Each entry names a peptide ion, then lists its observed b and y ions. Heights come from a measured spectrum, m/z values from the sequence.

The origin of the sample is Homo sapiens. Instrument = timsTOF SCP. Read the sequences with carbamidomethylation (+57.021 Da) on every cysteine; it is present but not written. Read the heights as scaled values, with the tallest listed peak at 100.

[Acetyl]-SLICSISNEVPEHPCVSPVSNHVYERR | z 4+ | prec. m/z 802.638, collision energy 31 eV
243.134	53	b2
312.167	20	y4^2
331.220	31	y2
356.218	100	b3
516.249	46	b4
603.281	36	b5
628.828	30	y10^2
672.344	44	y11^2
716.365	39	b6
721.879	36	y12^2
722.394	26	y5
803.383	11	b14^2
803.397	57	b7
850.420	29	y14^2
918.950	19	y15^2
983.471	47	y16^2
1031.997	38	y17^2
1046.482	27	b9
1203.074	25	y20^2

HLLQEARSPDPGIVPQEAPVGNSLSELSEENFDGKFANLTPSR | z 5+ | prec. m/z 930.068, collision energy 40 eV
251.150	100	b2
311.171	18	b5^2
364.234	57	b3
460.251	37	y4
545.804	42	y10^2
573.336	36	y5
574.296	50	b10^2
603.317	74	y11^2
651.333	67	b12^2
687.378	30	y6
692.373	35	b6
707.875	59	b13^2
733.873	53	y13^2
757.410	79	b14^2
758.416	49	y7
848.474	35	b7
862.916	18	y15^2
869.965	68	b16^2
905.484	34	y8
906.432	48	y16^2
935.506	72	b8
962.974	53	y17^2
970.005	58	b18^2
1032.558	8	b9
1033.579	45	y9
1068.066	47	b20^2
1071.011	52	y19^2
1090.600	25	y10
1127.553	8	y20^2
1256.601	35	y23^2

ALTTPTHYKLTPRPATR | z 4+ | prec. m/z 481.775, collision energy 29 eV
347.204	45	y3
349.209	75	y6^2
444.257	48	y4
456.275	86	y8^2
520.322	64	y9^2
585.324	10	b6
601.854	51	y10^2
670.383	100	y11^2
697.410	12	y6
720.907	53	y12^2
769.434	67	y13^2
819.957	46	y14^2

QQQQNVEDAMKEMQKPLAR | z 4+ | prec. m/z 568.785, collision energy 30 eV
228.650	14	y4^2
246.156	19	y2
257.124	22	b2
359.240	25	y3
385.183	25	b3
422.247	32	y7^2
456.293	100	y4
486.768	19	y8^2
513.242	24	b4
550.816	43	y9^2
584.388	42	y5
616.336	3	y10^2
627.285	18	b5
651.855	40	y11^2
709.368	29	y12^2
712.446	22	y6
715.322	3	b12^2
726.353	14	b6
773.889	24	y13^2
823.424	10	y14^2
843.487	31	y7
880.445	28	y15^2
970.422	3	b8
972.530	46	y8
1100.625	14	y9
1231.665	7	y10

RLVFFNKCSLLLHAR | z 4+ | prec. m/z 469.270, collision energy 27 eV
246.156	60	y2
270.192	52	b2
369.261	74	b3
383.215	63	y3
453.271	42	b7^2
496.299	59	y4
516.329	100	b4
576.803	61	b9^2
609.383	40	y5
663.398	38	b5
722.467	32	y6
753.406	46	y12^2
777.441	9	b6
809.499	44	y7
850.477	36	b14^2
969.530	26	y8

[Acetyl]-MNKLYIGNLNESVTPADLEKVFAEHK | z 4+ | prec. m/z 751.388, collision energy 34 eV
284.172	60	y2
288.101	46	b2
365.698	50	y6^2
403.217	51	b6^2
413.214	15	y3
416.196	40	b3
484.251	39	y4
529.280	40	b4
545.292	18	b9^2
602.313	33	b10^2
608.322	45	y10^2
631.320	44	y5
643.841	29	y11^2
666.834	37	b11^2
692.344	51	b5
692.367	100	y12^2
710.350	66	b12^2
730.388	33	y6
742.891	88	y13^2
792.425	58	y14^2
805.428	22	b6
835.941	62	y15^2
858.483	24	y7
862.449	30	b7
894.453	20	b16^2
900.462	34	y16^2
957.484	33	y17^2
976.492	27	b8
987.526	13	y8
1073.030	22	b19^2
1089.576	46	b9
1215.637	6	y10
1383.727	59	y12

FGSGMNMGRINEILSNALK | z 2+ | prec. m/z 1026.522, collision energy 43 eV
260.197	75	y2
445.277	70	y4
532.309	56	y5
594.234	45	b6
645.393	100	y6
1051.481	93	b10

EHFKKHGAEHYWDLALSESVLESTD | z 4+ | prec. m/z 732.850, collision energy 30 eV
235.092	63	y2
267.109	96	b2
322.124	62	y3
414.177	48	b3
432.727	38	b7^2
451.167	55	y4
564.251	33	y5
663.320	35	y6
670.367	41	b5
682.828	31	b11^2
750.352	100	y7
833.381	69	b13^2
889.924	98	b14^2
925.442	46	b15^2
966.426	30	y9
981.984	70	b16^2
1025.500	84	b17^2

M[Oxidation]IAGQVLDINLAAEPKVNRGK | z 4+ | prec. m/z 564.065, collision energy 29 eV
332.164	72	b3
360.235	56	y3
474.278	84	y4
517.244	44	b5
535.309	100	y10^2
573.347	41	y5
616.312	30	b6
648.873	76	y12^2
705.415	90	y13^2
762.928	63	y14^2
798.494	46	y7
844.423	60	b8
998.574	36	y9

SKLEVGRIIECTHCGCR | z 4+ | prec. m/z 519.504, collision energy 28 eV
329.218	33	b3
345.134	37	y5^2
392.171	62	y3
475.673	70	y7^2
498.814	100	b9^2
540.194	61	y8^2
552.202	41	y4
596.736	54	y9^2
643.350	8	b11^2
689.261	25	y5
693.874	46	b12^2
770.452	33	b7
790.308	19	y6
809.374	40	y13^2
873.895	55	y14^2
883.536	14	b8